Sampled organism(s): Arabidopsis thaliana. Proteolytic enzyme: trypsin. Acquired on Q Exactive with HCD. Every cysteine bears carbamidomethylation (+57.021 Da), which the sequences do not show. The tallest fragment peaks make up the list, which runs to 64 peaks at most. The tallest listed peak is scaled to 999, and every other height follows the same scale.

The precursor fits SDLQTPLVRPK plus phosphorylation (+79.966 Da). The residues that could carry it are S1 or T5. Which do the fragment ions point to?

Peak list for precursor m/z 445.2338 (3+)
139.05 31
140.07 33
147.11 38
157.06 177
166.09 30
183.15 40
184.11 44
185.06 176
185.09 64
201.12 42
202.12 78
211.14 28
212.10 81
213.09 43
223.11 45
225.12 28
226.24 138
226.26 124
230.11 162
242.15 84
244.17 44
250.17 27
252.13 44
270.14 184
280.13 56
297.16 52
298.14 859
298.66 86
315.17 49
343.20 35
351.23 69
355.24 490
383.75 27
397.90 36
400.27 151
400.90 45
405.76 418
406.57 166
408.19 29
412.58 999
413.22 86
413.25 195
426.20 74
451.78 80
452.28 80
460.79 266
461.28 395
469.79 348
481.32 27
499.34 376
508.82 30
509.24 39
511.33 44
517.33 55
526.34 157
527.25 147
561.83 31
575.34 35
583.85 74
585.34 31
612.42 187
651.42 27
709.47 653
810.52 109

The site turns out to be S1: S(ph)DLQTPLVRPK. The signal assigned to y(7)++ at 405.76, y(8)++ at 469.79 and y(9)++ at 526.34 is compatible with S1 and not with T5.

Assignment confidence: 99%
Peak labels: 147.11 [y(1)]; 244.17 [y(2)]; 400.27 [y(3)]; 499.34 [y(4)]; 250.17 [y(4)++]; 612.42 [y(5)]; 709.47 [y(6)]; 355.24 [y(6)++]; 810.52 [y(7)]; 405.76 [y(7)++]; 469.79 [y(8)++]; 526.34 [y(9)++]; 351.23 [y(9)+++]; 583.85 [y(10)++]; 481.32 [y(4)-H2O]; 460.79 [y(8)-H2O++]; 461.28 [y(8)-NH3++]; 517.33 [y(9)-H2O++]; 575.34 [y(10)-NH3++]; 185.06 [b(2)-H3PO4]; 298.14 [b(3)-H3PO4]; 426.20 [b(4)-H3PO4]; 527.25 [b(5)-H3PO4]; 412.58 [p-H3PO4+++]; 183.15 [int. PL-CO]; 202.12 [int. QT-CO]; 211.14 [int. PL]; 212.10 [int. QT-H2O]; 230.11 [int. QT]; 242.15 [int. LQ]; 343.20 [int. LQT]